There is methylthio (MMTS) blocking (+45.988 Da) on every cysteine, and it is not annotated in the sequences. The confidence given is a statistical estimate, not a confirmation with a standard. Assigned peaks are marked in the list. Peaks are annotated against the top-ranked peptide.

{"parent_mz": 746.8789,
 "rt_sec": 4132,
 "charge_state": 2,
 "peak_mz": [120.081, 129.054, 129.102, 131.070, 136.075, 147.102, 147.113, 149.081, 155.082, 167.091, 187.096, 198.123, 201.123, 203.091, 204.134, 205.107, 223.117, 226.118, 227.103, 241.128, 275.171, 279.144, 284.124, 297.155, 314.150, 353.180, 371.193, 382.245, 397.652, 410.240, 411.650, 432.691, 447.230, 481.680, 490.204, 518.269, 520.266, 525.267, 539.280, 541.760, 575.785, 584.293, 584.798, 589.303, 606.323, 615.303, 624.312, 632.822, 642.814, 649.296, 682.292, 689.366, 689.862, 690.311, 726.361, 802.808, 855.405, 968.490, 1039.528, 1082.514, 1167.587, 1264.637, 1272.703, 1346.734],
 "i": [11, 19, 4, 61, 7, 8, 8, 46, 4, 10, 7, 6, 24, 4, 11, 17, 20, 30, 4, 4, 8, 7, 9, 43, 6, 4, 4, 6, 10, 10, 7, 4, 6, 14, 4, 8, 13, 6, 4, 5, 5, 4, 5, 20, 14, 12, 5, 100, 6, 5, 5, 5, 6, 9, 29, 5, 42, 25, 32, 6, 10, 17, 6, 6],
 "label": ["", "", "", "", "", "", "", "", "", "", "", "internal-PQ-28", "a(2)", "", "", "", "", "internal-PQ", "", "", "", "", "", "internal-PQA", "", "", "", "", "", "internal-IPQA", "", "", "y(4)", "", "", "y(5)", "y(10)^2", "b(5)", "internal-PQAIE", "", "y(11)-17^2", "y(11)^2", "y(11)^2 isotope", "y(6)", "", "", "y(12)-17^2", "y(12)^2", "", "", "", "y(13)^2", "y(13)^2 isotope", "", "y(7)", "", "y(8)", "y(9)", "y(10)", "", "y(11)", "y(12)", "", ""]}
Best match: DIPQAIEHAASQGR 99%
Modifications: none
Calculated monoisotopic mass: 1491.7430 Da
Error: +0.2 ppm
Explained intensity: 53%
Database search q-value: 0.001

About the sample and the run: The sample originates from Marchantia polymorpha. Digestion: trypsin. For these measurements the instrument was Orbitrap Exploris 480 and fragmentation was done by HCD.